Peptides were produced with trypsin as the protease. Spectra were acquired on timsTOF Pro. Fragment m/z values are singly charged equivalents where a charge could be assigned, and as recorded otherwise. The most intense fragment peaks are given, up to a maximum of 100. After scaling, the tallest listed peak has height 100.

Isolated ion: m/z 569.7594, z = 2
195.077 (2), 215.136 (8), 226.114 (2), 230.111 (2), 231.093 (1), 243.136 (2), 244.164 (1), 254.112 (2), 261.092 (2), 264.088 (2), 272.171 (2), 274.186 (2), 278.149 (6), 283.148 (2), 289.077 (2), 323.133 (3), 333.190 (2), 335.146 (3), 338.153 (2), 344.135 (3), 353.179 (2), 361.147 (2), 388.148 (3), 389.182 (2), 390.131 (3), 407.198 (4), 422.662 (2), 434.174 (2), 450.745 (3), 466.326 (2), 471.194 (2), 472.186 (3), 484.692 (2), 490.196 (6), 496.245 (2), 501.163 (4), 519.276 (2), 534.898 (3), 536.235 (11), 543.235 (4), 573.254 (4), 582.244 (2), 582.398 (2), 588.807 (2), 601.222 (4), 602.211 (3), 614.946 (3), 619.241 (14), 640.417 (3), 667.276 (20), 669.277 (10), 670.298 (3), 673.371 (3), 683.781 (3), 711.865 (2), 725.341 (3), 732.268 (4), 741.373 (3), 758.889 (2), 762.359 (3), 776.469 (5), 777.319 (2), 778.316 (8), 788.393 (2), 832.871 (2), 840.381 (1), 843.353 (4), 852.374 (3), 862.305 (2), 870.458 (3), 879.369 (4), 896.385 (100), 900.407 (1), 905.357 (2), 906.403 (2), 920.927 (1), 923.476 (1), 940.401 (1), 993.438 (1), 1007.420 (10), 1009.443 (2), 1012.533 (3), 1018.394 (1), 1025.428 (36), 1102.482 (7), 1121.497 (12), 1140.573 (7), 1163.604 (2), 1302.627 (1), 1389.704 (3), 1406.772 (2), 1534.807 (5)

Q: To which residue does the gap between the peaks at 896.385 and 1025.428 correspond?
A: Taking the difference yields 129.043, in agreement with glutamate (E), residue mass 129.043.

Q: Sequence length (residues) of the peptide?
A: Residue count: 9.

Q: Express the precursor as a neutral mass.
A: Computed: 1137.504 Da. Method: (m/z − 1.00728) × 2.

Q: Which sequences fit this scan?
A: LETQMEEMK [0.99]

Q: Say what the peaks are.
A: 215.14 = a2 | 230.11 = int(TQ) | 243.14 = b2 | 261.09 = int(ME) | 278.15 = y2 | 389.18 = y3-H2O | 390.13 = int(MEE) | 407.20 = y3 | 490.20 = int(ETQM) | 536.24 = y4 | 667.28 = y5 | 777.32 = y6-H2O | 778.32 = y6-NH3 | 843.35 = b7-H2O | 879.37 = y7-NH3 | 896.39 = y7 | 1007.42 = y8-H2O | 1025.43 = y8

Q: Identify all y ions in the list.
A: y2, y3, y4, y5, y7 and y8.

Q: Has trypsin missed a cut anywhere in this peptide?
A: No site was missed.

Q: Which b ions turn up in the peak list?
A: b2.